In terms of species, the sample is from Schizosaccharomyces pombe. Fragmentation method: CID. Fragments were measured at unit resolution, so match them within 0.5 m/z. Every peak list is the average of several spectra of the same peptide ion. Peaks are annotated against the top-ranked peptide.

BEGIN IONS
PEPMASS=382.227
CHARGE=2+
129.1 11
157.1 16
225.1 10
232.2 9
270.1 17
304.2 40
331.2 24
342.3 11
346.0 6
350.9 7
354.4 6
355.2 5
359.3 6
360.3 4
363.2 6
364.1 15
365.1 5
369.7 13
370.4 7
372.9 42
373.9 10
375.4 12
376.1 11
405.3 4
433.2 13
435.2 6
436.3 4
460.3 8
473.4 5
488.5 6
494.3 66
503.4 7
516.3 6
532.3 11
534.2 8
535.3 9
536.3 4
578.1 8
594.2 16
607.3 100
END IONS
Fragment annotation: 232.2 y2 +GR, 331.2 y3 +V, 494.3 y4 +Y, 607.3 y5 +L, 304.2 y5 2+, 157.1 b2 +GV, 270.1 b3 +L, 433.2 b4 +Y, 532.3 b5 +V, 129.1 a2, 405.3 a4, 372.9 precursor-H2O 2+
Call: GVLYVGR
Probability: 95%
Cleavages seen: 4 of 6